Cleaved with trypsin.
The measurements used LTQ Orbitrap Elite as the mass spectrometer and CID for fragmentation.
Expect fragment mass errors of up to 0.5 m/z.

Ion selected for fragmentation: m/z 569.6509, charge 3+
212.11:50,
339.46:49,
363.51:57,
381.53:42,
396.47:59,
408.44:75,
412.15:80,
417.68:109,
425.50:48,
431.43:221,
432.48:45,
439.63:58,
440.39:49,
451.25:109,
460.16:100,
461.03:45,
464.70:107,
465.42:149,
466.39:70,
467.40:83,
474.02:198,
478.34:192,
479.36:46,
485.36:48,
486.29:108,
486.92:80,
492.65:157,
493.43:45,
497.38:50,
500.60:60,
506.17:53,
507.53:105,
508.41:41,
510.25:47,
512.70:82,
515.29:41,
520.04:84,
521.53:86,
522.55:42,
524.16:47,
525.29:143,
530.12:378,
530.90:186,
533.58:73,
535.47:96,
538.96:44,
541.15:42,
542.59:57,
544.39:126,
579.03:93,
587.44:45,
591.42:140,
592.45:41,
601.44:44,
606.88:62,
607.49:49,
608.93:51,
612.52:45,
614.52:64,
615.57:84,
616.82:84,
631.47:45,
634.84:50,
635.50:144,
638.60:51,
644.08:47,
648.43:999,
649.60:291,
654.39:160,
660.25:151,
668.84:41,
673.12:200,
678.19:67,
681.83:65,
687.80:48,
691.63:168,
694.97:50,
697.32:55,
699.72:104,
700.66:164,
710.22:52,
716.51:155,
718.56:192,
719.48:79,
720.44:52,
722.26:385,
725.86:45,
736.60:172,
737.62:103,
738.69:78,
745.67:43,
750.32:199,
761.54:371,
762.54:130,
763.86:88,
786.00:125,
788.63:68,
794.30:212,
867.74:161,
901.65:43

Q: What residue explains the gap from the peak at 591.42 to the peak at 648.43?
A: Delta = 57.01; match: glycine (G) (residue mass 57.02).

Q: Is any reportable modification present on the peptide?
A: The answer is no.

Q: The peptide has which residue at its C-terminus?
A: Residue: arginine (R).

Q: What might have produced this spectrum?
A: EGKPIPNPLLGLDSTR
Estimated confidence: 99%

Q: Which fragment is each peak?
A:
- 478.34: y4
- 591.42: y5
- 648.43: y6
- 761.54: y7
- 486.29: y9^2+
- 736.60: b7
- 474.02: b9^2+
- 530.12: b10^2+
- 615.57: b12^2+
- 673.12: b13^2+
- 716.51: b14^2+
- 521.53: b10-H2O^2+
- 479.36: y4 isotope
- 592.45: y5 isotope
- 649.60: y6 isotope
- 737.62: b7 isotope
- 762.54: y7 isotope